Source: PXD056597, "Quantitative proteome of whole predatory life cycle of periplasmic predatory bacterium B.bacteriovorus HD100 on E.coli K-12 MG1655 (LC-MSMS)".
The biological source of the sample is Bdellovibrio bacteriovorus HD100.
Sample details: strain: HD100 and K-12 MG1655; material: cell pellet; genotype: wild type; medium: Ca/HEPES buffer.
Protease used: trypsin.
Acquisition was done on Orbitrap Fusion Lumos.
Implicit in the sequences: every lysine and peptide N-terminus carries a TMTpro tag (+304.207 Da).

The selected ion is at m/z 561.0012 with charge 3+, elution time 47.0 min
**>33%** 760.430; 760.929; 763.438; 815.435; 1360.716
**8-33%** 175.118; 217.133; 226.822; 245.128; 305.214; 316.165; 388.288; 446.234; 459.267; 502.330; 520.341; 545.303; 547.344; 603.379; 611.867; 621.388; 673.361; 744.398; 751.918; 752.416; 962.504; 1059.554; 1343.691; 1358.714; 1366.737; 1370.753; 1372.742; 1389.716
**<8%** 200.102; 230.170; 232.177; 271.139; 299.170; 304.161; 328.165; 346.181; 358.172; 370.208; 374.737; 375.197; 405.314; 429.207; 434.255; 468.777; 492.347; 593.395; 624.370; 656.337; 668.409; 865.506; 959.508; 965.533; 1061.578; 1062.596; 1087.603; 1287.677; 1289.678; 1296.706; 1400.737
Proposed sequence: ELNKELGNR (90%)
Modified residues: only the fixed ones; Molecular formula: C60[13C]14H127N17[15N]4O22; Protein's organism: Bdellovibrio bacteriovorus; Residues the ladder does not order: N3-E5, G7-N8
Peak identities: y1 (175.118), tag ion (305.214), y3 (346.181), b1 (434.255), y4 (459.267), b2 (547.344), b5++ (611.867), y8++ (624.370), b6++ (668.409)